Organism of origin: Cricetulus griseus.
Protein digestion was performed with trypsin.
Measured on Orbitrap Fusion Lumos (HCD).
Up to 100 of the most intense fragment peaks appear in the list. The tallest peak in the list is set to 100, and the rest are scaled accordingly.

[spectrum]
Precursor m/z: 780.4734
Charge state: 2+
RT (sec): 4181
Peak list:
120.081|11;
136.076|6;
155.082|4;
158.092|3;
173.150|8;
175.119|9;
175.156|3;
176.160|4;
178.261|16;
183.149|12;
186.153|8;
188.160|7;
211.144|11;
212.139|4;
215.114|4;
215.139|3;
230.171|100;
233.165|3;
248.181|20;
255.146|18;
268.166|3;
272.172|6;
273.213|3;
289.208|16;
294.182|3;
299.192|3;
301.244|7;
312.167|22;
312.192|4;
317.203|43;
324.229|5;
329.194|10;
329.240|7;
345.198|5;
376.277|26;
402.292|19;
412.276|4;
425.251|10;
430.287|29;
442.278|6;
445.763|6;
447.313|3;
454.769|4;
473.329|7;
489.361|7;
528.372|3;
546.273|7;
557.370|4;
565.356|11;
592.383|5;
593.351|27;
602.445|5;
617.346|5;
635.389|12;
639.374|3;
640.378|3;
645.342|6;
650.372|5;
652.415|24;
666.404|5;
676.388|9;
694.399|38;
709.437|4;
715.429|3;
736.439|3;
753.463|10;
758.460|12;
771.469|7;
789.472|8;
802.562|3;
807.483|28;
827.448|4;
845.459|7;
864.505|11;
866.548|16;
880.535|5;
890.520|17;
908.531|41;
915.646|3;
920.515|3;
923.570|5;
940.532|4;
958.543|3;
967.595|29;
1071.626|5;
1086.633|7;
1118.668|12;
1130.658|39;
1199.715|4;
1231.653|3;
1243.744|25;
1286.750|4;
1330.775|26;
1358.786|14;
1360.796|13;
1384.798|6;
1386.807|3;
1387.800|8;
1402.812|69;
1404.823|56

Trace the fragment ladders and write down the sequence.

From precursor m/z 780.4734 and charge 2+, the neutral mass comes to 1558.932 Da.

We read the y series from the C-terminus, starting from water plus a proton (19.018):
y1 175.119: +156.101 = R
y2 272.172: +97.053 = P
y3 329.194: +57.022 = G
y4 442.278: +113.084 = L/I
y6 652.415: +210.137 = possibly L/I + P
y7 753.463: +101.048 = T
y8 866.548: +113.085 = L/I
y9 967.595: +101.047 = T
y10 1130.658: +163.063 = Y
y11 1243.744: +113.086 = L/I
Whole peptide (MH+) minus the last y ion: 316.20 = S with the terminal +229.16

The b ions, taken from the N-terminus, build up from a proton (1.007):
b1 317.203: +316.196 = S with the terminal +229.16
b2 430.287: +113.084 = L/I
b3 593.351: +163.064 = Y
b4 694.399: +101.048 = T
b5 807.483: +113.084 = L/I
b6 908.531: +101.048 = T
b8 1118.668: +210.137 = possibly L/I + P

What the steps support is [TMT6plex]-SLYTLT(210.137 Da)LGPR; they leave the rest open. L is written for L/I.

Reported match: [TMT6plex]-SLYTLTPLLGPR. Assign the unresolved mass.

Gap 210.137 -> PL (210.137)
The whole peptide comes to 1558.929 Da, against 1558.932 measured.

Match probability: 0.99
Ions assigned: cleaved tag 230.171; b1 317.203; b6 908.531; y10 1130.658; b4 694.399; b2 430.287; y9 967.595; b5 807.483; b3 593.351; y11 1243.744; y6 652.415; y3-NH3 312.167; a2 402.292; y2-NH3 255.146; b6-H2O 890.520; a1 289.208; y8 866.548; b8 1118.668; PL-CO internal 183.149; y6-NH3 635.389; PL internal 211.144; a3 565.356; y4-NH3 425.251; y7 753.463; y3 329.194; y1 175.119; b4-H2O 676.388; b5-H2O 789.472; precursor-H2O++ 771.469; y4 442.278; y2 272.172; immonium Y 136.076; a4 666.404; PLL internal 324.229; a6 880.535; GP internal 155.082; LTP internal 312.192; b2-H2O 412.276; y1-NH3 158.092; LTP-H2O internal 294.182; TL internal 215.139; y7-NH3 736.439; LGP internal 268.166